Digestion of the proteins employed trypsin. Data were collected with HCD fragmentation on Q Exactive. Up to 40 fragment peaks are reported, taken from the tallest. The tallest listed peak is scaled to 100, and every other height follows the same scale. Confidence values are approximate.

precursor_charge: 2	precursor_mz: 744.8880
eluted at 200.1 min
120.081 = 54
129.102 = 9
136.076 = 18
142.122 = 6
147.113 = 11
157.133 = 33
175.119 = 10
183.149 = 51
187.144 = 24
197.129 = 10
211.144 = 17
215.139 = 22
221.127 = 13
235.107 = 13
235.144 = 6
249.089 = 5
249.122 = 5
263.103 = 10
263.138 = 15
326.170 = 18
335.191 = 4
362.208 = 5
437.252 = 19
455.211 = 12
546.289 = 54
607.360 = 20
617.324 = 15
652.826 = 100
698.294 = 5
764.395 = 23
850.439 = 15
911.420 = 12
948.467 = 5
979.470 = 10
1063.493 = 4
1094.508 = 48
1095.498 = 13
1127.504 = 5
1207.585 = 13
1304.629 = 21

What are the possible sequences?
AIPLDENEGIYVR
Estimated confidence: near certain, 99%
Alternatives: none close

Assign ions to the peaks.
136.076 Y immonium
157.133 a2
175.119 y1
183.149 int IP-CO
211.144 int IP
235.144 int YV-CO
263.138 int YV
326.170 int PLD
437.252 y3
455.211 int PLDE
607.360 y5
652.826 y11^2
698.294 int PLDENE
850.439 y7
979.470 y8
1094.508 y9
1207.585 y10
1304.629 y11
Apparently also in the isolation window: LTFDTM[Oxidation]FAPNTSK/2 at m/z 744.86, with y1 147.113, b2 215.139, y3 335.191, b3 362.208, y5 546.289, y6 617.324, y7 764.395, y10 1127.504